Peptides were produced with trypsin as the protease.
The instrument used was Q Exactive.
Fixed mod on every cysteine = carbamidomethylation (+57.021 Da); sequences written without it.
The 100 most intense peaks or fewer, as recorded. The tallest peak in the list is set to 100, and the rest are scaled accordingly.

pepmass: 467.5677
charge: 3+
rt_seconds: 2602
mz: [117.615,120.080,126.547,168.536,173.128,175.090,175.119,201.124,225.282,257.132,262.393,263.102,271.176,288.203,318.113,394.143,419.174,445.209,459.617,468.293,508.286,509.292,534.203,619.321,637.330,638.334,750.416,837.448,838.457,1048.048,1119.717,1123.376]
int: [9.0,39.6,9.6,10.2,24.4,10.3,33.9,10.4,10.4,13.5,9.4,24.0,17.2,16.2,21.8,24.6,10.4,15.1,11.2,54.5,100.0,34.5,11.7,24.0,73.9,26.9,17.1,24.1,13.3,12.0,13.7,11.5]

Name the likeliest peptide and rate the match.
FDMAVSLEGYLR
Estimated probability: 99%

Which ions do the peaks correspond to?
120.08 Imm-F, 173.13 int(SL-CO), 175.12 y1, 201.12 int(SL), 263.10 b2, 271.18 y2-NH3, 288.20 y2, 318.11 int(DMA), 394.14 b3, 508.29 y4, 509.29 y4+i, 619.32 y5-H2O, 637.33 y5, 638.33 y5+i, 750.42 y6, 837.45 y7, 838.46 y7+i

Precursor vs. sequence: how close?
By calculation the m/z is 467.5675, which means an error of +0.5 ppm.

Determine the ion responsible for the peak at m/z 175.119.
Identity of m/z 175.119: y1 - the last residue (R), charge 1+.